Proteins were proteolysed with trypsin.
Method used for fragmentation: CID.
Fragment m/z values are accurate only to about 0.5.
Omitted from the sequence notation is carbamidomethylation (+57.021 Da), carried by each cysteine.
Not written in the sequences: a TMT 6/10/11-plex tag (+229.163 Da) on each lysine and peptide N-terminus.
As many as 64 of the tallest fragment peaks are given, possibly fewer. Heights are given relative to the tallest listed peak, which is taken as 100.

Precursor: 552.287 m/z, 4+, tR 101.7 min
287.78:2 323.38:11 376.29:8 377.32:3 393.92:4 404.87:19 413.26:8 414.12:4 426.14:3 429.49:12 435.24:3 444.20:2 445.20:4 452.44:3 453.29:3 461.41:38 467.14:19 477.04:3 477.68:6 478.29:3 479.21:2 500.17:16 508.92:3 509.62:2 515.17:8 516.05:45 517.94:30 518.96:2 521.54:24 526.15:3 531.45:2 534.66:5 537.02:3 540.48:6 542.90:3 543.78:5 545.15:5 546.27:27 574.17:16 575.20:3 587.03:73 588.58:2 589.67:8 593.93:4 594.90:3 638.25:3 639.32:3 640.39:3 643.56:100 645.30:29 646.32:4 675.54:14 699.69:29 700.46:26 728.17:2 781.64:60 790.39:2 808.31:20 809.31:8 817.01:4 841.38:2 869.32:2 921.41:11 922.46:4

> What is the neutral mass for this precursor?
2205.119 Da; that is (m/z − 1.00728) times 4.

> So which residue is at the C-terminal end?
Arginine, i.e. R.

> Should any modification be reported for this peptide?
None to report.

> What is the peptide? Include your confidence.
  SQEAYLLAFEHYVNHR: 0.99

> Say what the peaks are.
323.38 (b4(2+)); 413.26 (y6(2+)); 426.14 (y3); 429.49 (y10(3+)); 445.20 (b2); 467.14 (y11(3+)); 517.94 (b7(2+)); 521.54 (y12(3+)); 546.27 (a3); 574.17 (b3); 575.20 (b3 iso1); 587.03 (y9(2+)); 643.56 (y10(2+)); 645.30 (b4); 646.32 (b4 iso1); 699.69 (y11(2+)); 781.64 (y12(2+)); 817.01 (y13(2+)); 841.38 (b12(2+)); 921.41 (b6); 922.46 (b6 iso1)

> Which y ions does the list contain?
y3, y6, y9, y10, y11, y12 and y13.